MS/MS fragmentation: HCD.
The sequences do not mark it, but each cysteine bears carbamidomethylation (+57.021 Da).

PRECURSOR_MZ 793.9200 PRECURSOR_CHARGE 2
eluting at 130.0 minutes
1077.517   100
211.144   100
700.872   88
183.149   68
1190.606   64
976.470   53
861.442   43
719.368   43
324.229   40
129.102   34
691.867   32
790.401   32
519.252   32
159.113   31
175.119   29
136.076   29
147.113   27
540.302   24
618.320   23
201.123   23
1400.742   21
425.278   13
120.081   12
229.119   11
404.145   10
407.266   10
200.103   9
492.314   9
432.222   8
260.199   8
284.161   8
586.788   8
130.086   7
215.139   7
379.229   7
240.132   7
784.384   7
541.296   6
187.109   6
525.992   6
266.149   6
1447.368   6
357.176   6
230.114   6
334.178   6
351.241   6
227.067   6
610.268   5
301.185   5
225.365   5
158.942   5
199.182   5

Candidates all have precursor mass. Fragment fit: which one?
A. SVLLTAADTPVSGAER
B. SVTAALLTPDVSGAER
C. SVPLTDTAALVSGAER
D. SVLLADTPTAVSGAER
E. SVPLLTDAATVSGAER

E fits best.

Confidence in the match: secure
Explained peaks: 159.11 is a2, 175.12 is y1, 183.15 is int PL-CO, 187.11 is b2, 201.12 is int TV, 211.14 is int PL, 215.14 is int LT, 266.15 is b3-H2O, 284.16 is b3, 324.23 is int PLL, 425.28 is int PLLT, 432.22 is y4, 492.31 is b5-H2O, 519.25 is y5, 540.30 is int PLLTD, 618.32 is y6, 691.87 is y14-H2O(2+), 700.87 is y14(2+), 719.37 is y7, 790.40 is y8, 861.44 is y9, 976.47 is y10, 1077.52 is y11, 1190.61 is y12, 1400.74 is y14